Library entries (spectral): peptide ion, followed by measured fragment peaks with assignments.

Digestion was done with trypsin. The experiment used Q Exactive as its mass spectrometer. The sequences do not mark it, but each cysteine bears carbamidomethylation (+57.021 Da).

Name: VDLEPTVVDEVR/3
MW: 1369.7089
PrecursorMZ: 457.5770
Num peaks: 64
102.056 42 E immonium
104.053 66
110.072 103
112.087 56 R-NH3 immonium
116.071 44
120.081 81
129.102 125
130.086 43
136.076 79
141.066 51
143.118 91
147.113 68
153.102 55
155.082 75
158.093 108 y1-NH3
159.077 375
159.092 109
169.097 90
171.113 154
171.149 261
175.119 341 y1
181.097 134
185.129 41
187.072 900
187.108 96 a2
187.144 65
199.108 115
199.144 134
199.181 74
201.123 152
204.703 49
204.709 53
215.103 150 b2
215.139 50
217.137 91
229.119 114
232.141 163
241.118 113
243.134 116
245.077 84
257.161 67 y2-NH3
258.145 104
270.181 48
274.188 392 y2
280.166 84 int(PTV-H2O)
284.197 58
286.140 504
292.129 41
298.177 54 int(PTV)
328.187 148 b3
328.198 80
344.145 65 int(VDE)
345.225 147
358.161 66 int(DLE)
385.208 61
403.230 258 y3
429.235 82
518.258 544 y4
529.346 899
617.326 434 y5
628.415 999
637.319 44 b6-H2O
716.395 135 y6
727.484 162
Posterior probability: 99%

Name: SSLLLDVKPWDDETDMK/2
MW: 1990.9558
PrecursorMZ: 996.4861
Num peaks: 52
147.077 43 a2
147.113 359 y1
148.292 36
148.560 67
150.473 36
159.092 49 W immonium
170.045 40
172.296 59
178.054 43
199.180 84 int(LL-CO)
200.689 38
201.124 71 int(SL)
204.468 49
213.124 52
217.413 42
219.804 43
227.175 170 int(LL)
264.036 40
270.145 859 b3-H2O
278.154 516 y2
288.155 676 b3
293.730 41
333.554 39
342.202 79 int(LLD)
343.197 44 int(DVK)
356.218 53
370.209 43
373.245 170 a4
383.229 45 b4-H2O
393.180 174 y3
401.239 438 b4
455.287 85 int(LLLD)
484.240 59
494.227 66 y4
514.325 62 b5
583.161 44
611.337 51 b6-H2O
615.334 72
629.350 214 b6
859.310 166
1136.456 999 y9
1219.371 43
1223.600 47
1264.550 220 y10
1339.197 42
1363.620 71 y11
1370.674 46
1478.639 98 y12
1479.645 168 y12 iso1
1479.753 42
1591.728 72 y13
1996.272 45
Posterior probability: 99%